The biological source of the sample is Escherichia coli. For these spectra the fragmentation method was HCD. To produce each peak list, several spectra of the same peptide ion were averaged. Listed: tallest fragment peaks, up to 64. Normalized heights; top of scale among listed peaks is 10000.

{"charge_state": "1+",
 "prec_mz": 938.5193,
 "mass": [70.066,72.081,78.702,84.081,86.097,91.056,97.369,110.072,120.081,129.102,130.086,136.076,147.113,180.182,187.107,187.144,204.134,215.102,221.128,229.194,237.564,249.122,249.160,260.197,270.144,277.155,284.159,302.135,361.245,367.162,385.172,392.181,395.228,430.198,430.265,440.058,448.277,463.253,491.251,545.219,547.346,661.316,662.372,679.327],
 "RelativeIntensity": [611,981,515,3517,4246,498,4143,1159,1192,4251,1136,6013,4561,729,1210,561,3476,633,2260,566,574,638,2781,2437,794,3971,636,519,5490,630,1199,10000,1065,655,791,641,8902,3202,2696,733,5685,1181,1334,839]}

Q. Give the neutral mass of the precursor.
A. 937.512 Da, where the mass equals 1 times (m/z − 1.00728).

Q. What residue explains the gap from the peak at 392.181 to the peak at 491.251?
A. The interval measures 99.070 and matches valine (V), residue mass 99.068.

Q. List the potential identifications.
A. YLDVSTLK, probability 99%

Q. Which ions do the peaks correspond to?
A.
m/z 147.113: y1
m/z 260.197: y2
m/z 361.245: y3
m/z 448.277: y4
m/z 547.346: y5
m/z 662.372: y6
m/z 277.155: b2
m/z 392.181: b3
m/z 491.251: b4
m/z 679.327: b6
m/z 129.102: y1-H2O
m/z 430.265: y4-H2O
m/z 661.316: b6-H2O
m/z 249.160: a2
m/z 463.253: a4
m/z 187.107: VS internal
m/z 215.102: DV internal
m/z 302.135: DVS internal
m/z 72.081: imm(V)
m/z 84.081: imm(K-NH3)
m/z 86.097: imm(L/I)
m/z 136.076: imm(Y)

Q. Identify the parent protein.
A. Oligoribonuclease (orn, P0A784), residues 131 to 138.

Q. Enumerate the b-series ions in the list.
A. b2, b3, b4 and b6.